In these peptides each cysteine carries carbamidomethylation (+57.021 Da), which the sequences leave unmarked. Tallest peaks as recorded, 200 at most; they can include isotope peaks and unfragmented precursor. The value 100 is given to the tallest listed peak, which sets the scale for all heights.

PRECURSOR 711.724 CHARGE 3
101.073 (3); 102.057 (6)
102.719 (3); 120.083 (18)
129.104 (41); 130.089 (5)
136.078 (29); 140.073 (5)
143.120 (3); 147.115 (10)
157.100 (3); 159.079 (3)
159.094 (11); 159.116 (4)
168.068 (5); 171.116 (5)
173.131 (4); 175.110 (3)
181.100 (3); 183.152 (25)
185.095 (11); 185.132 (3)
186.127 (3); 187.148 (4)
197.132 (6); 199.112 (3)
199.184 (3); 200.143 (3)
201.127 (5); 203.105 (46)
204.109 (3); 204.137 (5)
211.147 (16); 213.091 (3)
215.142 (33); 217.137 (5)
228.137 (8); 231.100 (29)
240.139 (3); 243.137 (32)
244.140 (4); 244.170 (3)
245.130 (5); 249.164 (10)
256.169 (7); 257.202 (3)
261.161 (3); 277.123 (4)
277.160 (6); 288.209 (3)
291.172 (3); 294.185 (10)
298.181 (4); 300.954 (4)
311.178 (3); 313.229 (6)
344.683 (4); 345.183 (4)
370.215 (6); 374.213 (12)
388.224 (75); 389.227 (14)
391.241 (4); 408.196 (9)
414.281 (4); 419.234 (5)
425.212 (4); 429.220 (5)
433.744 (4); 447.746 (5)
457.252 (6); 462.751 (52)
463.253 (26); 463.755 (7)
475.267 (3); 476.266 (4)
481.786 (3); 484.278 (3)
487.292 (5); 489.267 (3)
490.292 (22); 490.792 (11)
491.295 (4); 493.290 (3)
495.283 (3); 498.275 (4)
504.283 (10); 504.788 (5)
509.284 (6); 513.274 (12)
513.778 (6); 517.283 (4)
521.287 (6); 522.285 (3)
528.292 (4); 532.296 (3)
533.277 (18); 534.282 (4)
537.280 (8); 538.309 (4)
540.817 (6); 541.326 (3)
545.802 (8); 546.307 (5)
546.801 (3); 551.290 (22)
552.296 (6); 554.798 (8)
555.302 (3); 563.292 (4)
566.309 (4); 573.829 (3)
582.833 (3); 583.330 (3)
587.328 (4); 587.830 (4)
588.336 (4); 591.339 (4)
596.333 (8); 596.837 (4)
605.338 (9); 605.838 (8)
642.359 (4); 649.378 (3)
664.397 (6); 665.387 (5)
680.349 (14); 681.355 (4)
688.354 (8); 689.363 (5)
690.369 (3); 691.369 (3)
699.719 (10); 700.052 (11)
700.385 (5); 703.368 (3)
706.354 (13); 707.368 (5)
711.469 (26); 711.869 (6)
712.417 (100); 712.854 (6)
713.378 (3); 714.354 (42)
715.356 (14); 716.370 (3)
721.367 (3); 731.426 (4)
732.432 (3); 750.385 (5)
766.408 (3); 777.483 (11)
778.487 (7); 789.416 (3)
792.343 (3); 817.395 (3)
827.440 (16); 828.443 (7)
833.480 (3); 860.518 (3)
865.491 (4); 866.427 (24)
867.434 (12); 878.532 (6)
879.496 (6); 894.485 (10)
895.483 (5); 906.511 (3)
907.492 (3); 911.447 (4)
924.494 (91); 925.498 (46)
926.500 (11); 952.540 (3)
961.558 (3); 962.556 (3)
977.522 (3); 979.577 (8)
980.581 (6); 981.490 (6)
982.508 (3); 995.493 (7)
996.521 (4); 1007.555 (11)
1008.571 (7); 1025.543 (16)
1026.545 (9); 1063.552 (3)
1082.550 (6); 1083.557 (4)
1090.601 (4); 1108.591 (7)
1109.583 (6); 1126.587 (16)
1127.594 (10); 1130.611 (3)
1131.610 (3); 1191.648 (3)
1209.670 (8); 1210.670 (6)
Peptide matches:
- TEKKPFYITTPIYYPSGK [99%]
Elemental formula: C103H153N21O28 | Theoretical neutral mass: 2132.1194 Da | Intensity explained: 58% | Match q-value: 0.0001 | Neutral mass: 2132.150 Da | Residues the ladder does not order: T1-E2, P5-F6
Fragment assignments: y8 = 924.494, y4 = 388.224, y8++ = 462.751, a2 = 203.105, y8 iso1 = 925.498, y6 = 714.354, y1-H2O = 129.104, internal IT = 215.142, imm. Y = 136.078, b2 = 231.100, y8++ iso1 = 463.253, internal PI-CO = 183.152, y5 = 551.290, y5-H2O = 533.277, imm. F = 120.083, internal PI = 211.147, y9 = 1025.543, y7 = 827.440, y10 = 1126.587, y6 iso1 = 715.356, y4 iso1 = 389.227, y9++ = 513.274, internal PIY = 374.213, y8 iso2 = 926.500, internal PS = 185.095, b8++ = 504.283, y10 iso1 = 1127.594, b7 = 894.485, y1 = 147.115, internal YI-CO = 249.164, internal PFY = 408.196, y9 iso1 = 1026.545, b10++ = 605.338, b9-H2O++ = 545.802, b10 = 1209.670, y10-H2O++ = 554.798, internal PIYY = 537.280, b10-H2O++ = 596.333, b10++ iso1 = 605.838, y10-H2O = 1108.591, y8++ iso2 = 463.755, y7 iso1 = 828.443, b10 iso1 = 1210.670, imm. E = 102.057, y4-H2O = 370.215, internal IT-H2O = 197.132, y9++ iso1 = 513.778, y5 iso1 = 552.296, internal YI = 277.160, y2 = 204.137, b9-H2O++ iso1 = 546.307, b7 iso1 = 895.483, b7++ = 447.746, internal PF = 245.130, b4 = 487.292, internal PF-CO = 217.137, internal TP-CO = 171.116, b8++ iso1 = 504.788, y1-NH3 = 130.089, b9-H2O = 1090.601, b6 = 731.426, y5-H2O iso1 = 534.282, internal IT-CO = 187.148, b10-H2O++ iso1 = 596.837, internal KK = 257.202, y13-H2O++ = 766.408, internal TP-H2O = 181.100, a2 iso1 = 204.109, internal TP = 199.112, b2-H2O = 213.091, b6 iso1 = 732.432, b8-H2O++ = 495.283, y3 = 291.172, internal PS-CO = 157.100, internal PIYYPS = 721.367, y10-H2O++ iso1 = 555.302, y2-H2O = 186.127, b10-H2O = 1191.648

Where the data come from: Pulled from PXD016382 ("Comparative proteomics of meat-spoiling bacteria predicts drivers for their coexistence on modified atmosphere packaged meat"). Sample details: material: bacterial cells; medium: meat simulation medium; time: exponential growth phase. Digested with trypsin. Acquisition: HCD on Q Exactive HF-X.